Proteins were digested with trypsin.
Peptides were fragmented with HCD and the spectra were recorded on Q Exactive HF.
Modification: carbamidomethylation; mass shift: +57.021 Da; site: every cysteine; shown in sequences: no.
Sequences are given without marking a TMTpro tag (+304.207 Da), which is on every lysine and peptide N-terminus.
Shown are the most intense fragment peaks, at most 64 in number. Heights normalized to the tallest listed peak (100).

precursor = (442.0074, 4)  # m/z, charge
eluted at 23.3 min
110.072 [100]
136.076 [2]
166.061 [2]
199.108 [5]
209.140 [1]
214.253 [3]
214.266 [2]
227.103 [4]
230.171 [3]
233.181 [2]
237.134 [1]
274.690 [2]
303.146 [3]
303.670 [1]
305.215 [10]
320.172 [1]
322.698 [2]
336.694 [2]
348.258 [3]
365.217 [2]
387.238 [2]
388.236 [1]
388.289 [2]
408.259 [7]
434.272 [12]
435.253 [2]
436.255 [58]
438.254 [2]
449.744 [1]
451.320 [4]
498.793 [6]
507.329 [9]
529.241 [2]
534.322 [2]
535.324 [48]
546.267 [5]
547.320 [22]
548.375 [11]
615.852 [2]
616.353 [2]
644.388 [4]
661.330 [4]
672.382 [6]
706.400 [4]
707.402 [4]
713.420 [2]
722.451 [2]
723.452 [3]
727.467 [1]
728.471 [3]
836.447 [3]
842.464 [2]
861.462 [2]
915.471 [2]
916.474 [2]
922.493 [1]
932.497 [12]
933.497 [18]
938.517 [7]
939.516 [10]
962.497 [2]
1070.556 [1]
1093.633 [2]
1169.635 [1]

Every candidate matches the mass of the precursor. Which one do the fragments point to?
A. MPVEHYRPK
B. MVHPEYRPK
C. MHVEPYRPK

Answer: B

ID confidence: firm, 99%
Explained peaks: 110.072 -> immonium H, 136.076 -> immonium Y, 199.108 -> internal-PE-28, 209.140 -> internal-VH-28, 227.103 -> internal-PE, 237.134 -> internal-VH, 274.690 -> y2^2, 305.215 -> whole tag, 320.172 -> internal-YR, 336.694 -> b3^2, 365.217 -> y6^3, 408.259 -> a1, 434.272 -> y4^2, 436.255 -> b1, 449.744 -> b5^2, 451.320 -> y1, 498.793 -> y5^2, 507.329 -> a2, 535.324 -> b2, 546.267 -> internal-PEYR, 547.320 -> y6^2, 548.375 -> y2, 615.852 -> y7^2, 616.353 -> y7^2 M+1, 644.388 -> a3, 672.382 -> b3, 1093.633 -> y6